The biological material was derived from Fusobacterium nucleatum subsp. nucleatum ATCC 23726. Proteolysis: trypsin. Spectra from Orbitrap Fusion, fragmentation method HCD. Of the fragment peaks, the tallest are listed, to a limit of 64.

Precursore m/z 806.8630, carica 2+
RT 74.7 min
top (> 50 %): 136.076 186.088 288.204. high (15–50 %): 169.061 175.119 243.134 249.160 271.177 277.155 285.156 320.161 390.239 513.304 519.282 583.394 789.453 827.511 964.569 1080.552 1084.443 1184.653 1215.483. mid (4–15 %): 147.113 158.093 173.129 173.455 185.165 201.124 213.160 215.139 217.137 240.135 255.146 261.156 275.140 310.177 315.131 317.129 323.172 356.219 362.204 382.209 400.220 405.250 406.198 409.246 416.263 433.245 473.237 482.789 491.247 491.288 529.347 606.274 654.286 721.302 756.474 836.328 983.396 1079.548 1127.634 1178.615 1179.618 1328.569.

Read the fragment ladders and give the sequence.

Taking the precursor at m/z 806.8630 with its charge of 2+, we get a neutral mass of 1611.711 Da.

y series | from C-terminus | start H2O + H+ (19.018):
y1 147.113: +128.095 = K
y2 261.156: +114.043 = N
y3 362.204: +101.048 = T
y4 491.247: +129.043 = E
y5 606.274: +115.027 = D
y6 721.302: +115.028 = D
y7 836.328: +115.026 = D
y8 983.396: +147.068 = F
y9 1084.443: +101.047 = T
y10 1215.483: +131.040 = M
y11 1328.569: +113.086 = L/I
How far from the last y ion to MH+? 284.15 = maybe Q + R; order not shown

b ions in order from the N-terminus, measured from a proton (1.007):
b2 186.088: +185.081 = maybe A + N, or G + Q; order not shown
b3 285.156: +99.068 = V

Together the steps give (185.081 Da)VLMTFDDDETNK, with each open stretch written as its mass. Any L could be I.

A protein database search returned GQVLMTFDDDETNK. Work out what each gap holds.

GQ weighs 185.080, for the gap of 185.081.
Peptide mass: 1611.709 Da (calculated).

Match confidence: 0.99
Peak identities: y1 (147.113), y2 (261.156), y3 (362.204), y4 (491.247), y5 (606.274), y6 (721.302), y7 (836.328), y8 (983.396), y9 (1084.443), y10 (1215.483), y11 (1328.569), b2 (186.088), b3 (285.156), y4-18 (473.237), b2-17 (169.061), a2 (158.093)
Looks chimeric with: GVYLVGNSAQNVVYK (2+, m/z 805.92): y2 (310.177), b3 (320.161), y3 (409.246), b4 (433.245), y10 (1079.548), y11 (1178.615)